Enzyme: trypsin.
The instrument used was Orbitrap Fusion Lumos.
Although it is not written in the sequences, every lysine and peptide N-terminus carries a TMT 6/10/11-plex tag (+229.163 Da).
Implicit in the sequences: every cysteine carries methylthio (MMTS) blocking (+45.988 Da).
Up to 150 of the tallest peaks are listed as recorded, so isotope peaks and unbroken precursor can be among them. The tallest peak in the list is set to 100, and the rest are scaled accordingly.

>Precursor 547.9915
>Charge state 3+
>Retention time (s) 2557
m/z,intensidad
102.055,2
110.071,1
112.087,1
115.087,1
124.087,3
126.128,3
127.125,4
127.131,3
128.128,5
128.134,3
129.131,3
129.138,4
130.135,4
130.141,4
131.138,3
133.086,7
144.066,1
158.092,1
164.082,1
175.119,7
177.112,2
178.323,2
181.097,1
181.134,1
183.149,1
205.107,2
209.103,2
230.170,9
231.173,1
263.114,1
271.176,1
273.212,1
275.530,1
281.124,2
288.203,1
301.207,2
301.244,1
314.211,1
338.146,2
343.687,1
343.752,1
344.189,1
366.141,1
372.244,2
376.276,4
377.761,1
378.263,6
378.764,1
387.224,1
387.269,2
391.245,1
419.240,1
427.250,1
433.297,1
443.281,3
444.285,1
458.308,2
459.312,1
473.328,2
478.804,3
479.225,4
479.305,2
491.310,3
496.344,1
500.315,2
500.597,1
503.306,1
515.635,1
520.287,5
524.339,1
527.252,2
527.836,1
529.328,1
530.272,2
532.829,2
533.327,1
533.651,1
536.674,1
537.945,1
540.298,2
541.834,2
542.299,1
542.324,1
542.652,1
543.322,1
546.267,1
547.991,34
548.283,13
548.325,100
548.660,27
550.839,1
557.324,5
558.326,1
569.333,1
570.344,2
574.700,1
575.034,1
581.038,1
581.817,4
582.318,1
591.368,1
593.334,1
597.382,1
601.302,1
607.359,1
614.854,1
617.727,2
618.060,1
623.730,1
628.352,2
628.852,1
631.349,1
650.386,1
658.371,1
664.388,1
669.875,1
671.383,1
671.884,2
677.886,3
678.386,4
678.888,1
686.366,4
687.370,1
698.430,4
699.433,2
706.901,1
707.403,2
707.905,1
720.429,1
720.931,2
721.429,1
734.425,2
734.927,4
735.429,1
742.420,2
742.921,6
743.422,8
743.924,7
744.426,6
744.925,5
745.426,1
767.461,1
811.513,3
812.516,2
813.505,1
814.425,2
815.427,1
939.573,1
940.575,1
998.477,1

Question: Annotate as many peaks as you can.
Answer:
ion	m/z
y1 +R	175.12
y2 +L	288.20
y3 +V	387.27
y4 +A	458.31
y8(2+)	478.80
y12(2+)	671.38
b1 +A	301.21
b2 +A	372.24
b3 +A	443.28
b4 +N	557.32
b5 +E	686.37
b6 +Q	814.43
b10(2+)	628.35
b11(2+) +V	677.89
b12(2+) +L	734.43
y1-NH3	158.09
y2-NH3	271.18
y5-NH3	597.38
y6-NH3	698.43
y7-NH3	811.51
y8-NH3	939.57
b4-NH3	540.30
a1	273.21
a4	529.33
a5	658.37
parent(3+)	547.99
immonium E	102.06
immonium R-NH3	112.09
tag ion	230.17
reporter	126.13
reporter	127.13
reporter	127.13
reporter	128.13
reporter	128.13
reporter	129.13
reporter	129.14
reporter	130.14
reporter	130.14
reporter	131.14
tag ion isotope	231.17
b3 isotope	444.29
y4 isotope	459.31
y8(2+) isotope	479.31
b4 isotope	558.33
b10(2+) isotope	628.85
b11(2+) isotope	678.39
b11(2+) 2nd isotope	678.89
b5 isotope	687.37
y6-NH3 isotope	699.43
b12(2+) isotope	734.93
b12(2+) 2nd isotope	735.43
y7-NH3 isotope	812.52
b6 isotope	815.43
y8-NH3 isotope	940.58

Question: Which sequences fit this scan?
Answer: AAANEQLTRAVLR
Reliability: 99%

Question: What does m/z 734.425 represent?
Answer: The ion b12(2+) gives the peak at m/z 734.425; it corresponds to the first 12 residues (AAANEQLTRAVL), charge 2+.

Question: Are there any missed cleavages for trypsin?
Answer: 1 left uncut: after R9.